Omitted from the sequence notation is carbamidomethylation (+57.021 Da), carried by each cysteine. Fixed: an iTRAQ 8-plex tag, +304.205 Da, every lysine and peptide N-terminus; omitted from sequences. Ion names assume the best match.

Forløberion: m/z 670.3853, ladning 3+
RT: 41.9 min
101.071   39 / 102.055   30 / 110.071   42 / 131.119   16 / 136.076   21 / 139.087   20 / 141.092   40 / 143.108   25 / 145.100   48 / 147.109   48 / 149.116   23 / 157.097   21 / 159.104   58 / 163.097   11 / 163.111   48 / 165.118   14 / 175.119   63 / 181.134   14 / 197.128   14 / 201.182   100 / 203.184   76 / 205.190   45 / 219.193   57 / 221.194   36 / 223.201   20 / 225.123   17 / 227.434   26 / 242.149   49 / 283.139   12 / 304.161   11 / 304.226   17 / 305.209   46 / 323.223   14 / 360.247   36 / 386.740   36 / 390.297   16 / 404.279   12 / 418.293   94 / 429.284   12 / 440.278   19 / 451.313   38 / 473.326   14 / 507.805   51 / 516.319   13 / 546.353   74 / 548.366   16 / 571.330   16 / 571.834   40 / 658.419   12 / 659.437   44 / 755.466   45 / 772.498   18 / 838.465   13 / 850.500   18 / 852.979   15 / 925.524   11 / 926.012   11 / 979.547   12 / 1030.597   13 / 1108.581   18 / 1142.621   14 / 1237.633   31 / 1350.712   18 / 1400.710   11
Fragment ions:
- y1, 175.119
- y2, 304.161
- y4, 850.500
- y5, 979.547
- y6, 1108.581
- y7, 1237.633
- y8, 1350.712
- b1, 418.293
- b2, 546.353
- b3, 659.437
- b6, 1030.597
- b7-NH3, 1142.621
- a1, 390.297
- imm. Q, 101.071
- imm. E, 102.055
Leading candidate: LQLLEEENKER
Est. probability: 99%
Modifications: only the fixed ones
Calculated monoisotopic mass: 2008.1414 Da
Error: -3.7 ppm
Explained intensity: 26%
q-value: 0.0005

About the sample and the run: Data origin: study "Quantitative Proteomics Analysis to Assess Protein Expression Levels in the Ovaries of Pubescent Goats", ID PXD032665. The sample was prepared from Capra hircus. Experimental condition: strain: Anhui white goat; material: ovary; itraq mix: prepubertal and pubertal ovaries. Digestion enzyme: trypsin. The mass spectrometer was Q Exactive HF.